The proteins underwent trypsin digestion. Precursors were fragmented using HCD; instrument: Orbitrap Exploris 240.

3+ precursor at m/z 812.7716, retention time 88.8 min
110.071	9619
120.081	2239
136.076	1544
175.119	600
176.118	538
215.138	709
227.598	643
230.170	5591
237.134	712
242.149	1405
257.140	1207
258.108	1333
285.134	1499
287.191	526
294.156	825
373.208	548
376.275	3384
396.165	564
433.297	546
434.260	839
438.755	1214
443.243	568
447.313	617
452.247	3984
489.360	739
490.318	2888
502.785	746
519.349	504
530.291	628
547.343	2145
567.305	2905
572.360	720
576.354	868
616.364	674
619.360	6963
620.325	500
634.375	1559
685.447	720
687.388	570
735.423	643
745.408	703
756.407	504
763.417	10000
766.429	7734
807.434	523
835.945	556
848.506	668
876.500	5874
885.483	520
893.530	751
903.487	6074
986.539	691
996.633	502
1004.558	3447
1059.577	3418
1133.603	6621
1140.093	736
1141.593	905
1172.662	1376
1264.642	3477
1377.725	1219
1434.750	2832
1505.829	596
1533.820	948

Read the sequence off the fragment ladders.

Precursor (3+) at m/z 812.7716: neutral mass 2435.293 Da.

y-ion ladder, read starting at the C-terminus, from H2O plus a proton (19.018):
y1 376.275: +357.257 = K(+229.16)
y2 490.318: +114.043 = N
y3 619.360: +129.042 = E
y4 766.429: +147.069 = F
y5 903.487: +137.058 = H
y 1059.577: +156.090 = a gap, perhaps R, or G + V
y 1172.662: +113.085 = L/I
The whole peptide (MH+) lies 1263.64 above the last y ion, matching residues not identified by this step

The b-ion series, read from the N-terminus, with a start of 1.007 (one proton):
b1 287.191: +286.184 = G with the terminal +229.16
b2 434.260: +147.069 = F
b3 547.343: +113.083 = L/I
b4 634.375: +87.032 = S
b5 763.417: +129.042 = E
b6 876.500: +113.083 = L/I
b7 1004.558: +128.058 = Q
b8 1133.603: +129.045 = E
b9 1264.642: +131.039 = M
b10 1377.725: +113.083 = L/I
b11 1434.750: +57.025 = G
b12 1533.820: +99.070 = V

The spectrum matches [TMT6plex]-GFLSELQEMLGVHFENK[TMT6plex], whose calculated mass is 2435.292 Da. The ladders do not distinguish L from I.

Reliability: high, 99%
Interpreted peaks:
763.417 b5
110.071 imm(H)
766.429 y4
619.360 y3
1133.603 b8
903.487 y5
876.500 b6
230.170 tag ion
452.247 y5++
1264.642 b9
1004.558 b7
1059.577 y7
376.275 y1
490.318 y2
1434.750 b11
120.081 imm(F)
547.343 b3
634.375 b4
285.134 HF internal
242.149 LQ internal
1172.662 y8
258.108 QE internal
1377.725 b10
257.140 HF-CO internal
1533.820 b12
434.260 b2
294.156 GVH internal
237.134 VH internal
745.408 b5-H2O
616.364 b4-H2O
848.506 a6
735.423 a5
530.291 y7++
1505.829 a12
443.243 y5-H2O++
835.945 b13++
287.191 b1
885.483 y5-H2O
519.349 a3